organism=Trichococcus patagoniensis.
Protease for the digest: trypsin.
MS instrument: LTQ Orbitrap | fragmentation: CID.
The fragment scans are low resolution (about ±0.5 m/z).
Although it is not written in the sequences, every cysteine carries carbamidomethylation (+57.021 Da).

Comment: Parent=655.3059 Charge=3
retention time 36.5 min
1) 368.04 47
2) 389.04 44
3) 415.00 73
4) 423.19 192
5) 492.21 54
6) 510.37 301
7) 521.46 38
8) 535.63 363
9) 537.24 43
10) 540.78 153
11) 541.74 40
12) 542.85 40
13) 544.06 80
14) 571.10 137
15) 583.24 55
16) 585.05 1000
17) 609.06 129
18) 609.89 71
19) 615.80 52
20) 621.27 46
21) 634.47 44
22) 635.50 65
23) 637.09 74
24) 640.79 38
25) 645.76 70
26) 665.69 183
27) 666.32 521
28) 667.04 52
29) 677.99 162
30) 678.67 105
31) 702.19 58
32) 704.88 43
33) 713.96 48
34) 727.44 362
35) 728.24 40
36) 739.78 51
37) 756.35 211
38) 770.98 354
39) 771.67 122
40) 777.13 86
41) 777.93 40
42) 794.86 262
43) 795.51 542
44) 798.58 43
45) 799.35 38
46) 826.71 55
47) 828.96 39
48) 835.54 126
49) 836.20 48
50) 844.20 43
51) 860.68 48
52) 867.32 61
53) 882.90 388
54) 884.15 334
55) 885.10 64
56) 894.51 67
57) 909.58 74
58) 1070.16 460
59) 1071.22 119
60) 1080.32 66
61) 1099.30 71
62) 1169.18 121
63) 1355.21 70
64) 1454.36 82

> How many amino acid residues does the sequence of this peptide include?
The peptide is 18 residues long.

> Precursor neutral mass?
1962.896 Da [(m/z − 1.00728) × 3].

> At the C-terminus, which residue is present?
K, lysine.

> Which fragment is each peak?
b5 at 368.04 | y3 at 423.19 | b10 2+ at 535.63 | y9 2+ at 540.78 | b11 2+ at 585.05 | y5 at 609.06 | y6 at 666.32 | b13 2+ at 677.99 | b14 2+ at 727.44 | b8 at 756.35 | b15 2+ at 770.98 | y7-H2O at 777.13 | y7 at 794.86 | y13 2+ at 798.58 | b16-H2O 2+ at 835.54 | y15 2+ at 882.90 | b10 at 1070.16 | b10 M+1 at 1071.22 | y9 at 1080.32 | b11 at 1169.18 | b13 at 1355.21 | b14 at 1454.36

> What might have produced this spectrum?
1) AGAPADCIQWVEGVSM(ox)EK (0.99)

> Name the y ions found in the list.
y3, y5, y6, y7, y9, y13 and y15.